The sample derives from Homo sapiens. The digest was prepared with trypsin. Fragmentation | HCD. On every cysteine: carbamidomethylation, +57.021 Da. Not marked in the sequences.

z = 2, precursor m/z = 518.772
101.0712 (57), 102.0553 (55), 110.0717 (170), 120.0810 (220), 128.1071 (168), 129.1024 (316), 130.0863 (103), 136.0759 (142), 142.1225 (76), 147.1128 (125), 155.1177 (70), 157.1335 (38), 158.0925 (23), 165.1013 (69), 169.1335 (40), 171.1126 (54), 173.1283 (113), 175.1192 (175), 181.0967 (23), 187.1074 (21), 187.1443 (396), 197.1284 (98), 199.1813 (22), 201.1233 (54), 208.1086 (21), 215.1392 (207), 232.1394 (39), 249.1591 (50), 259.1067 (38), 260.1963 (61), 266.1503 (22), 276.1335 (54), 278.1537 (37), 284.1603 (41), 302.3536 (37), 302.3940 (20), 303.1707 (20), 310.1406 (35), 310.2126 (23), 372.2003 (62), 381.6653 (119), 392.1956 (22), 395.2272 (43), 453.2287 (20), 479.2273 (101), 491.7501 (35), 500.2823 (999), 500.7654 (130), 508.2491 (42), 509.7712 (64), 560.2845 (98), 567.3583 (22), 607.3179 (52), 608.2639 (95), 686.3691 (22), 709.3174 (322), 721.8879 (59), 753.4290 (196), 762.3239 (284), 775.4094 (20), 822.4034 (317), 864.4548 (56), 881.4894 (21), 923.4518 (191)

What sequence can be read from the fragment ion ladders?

The precursor ion at m/z 518.772 carries charge 2+, so its neutral mass is 1035.529 Da.

The y-ion series, read from the C-terminus, with a start of 19.018 (water plus a proton):
y1 147.1128: +128.0950 = K
y2 278.1537: +131.0409 = M
y3 392.1956: +114.0419 = N
y4 479.2273: +87.0317 = S
y6 709.3174: +230.0901 = a gap, perhaps E + T, or M + V
y7 822.4034: +113.0860 = L/I
y8 923.4518: +101.0484 = T
From the last y ion to the intact peptide (MH+): 113.08 = L/I

Partial sequence: LTL(230.0901 Da)SNMK. Leu and Ile weigh the same, so both are written L.

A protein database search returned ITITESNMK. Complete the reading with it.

230.0901 = TE (calculated 230.090)
Its calculated mass is 1035.527 Da, and the precursor gives 1035.529.

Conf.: very strong, 99%
Fragment ions: y1 (147.1128); y2 (278.1537); y3 (392.1956); y4 (479.2273); y6 (709.3174); y7 (822.4034); y8 (923.4518); b2 (215.1392); y1-H2O (129.1024); y1-NH3 (130.0863); b2-H2O (197.1284); b3-H2O (310.2126); a2 (187.1443); imm E (102.0553)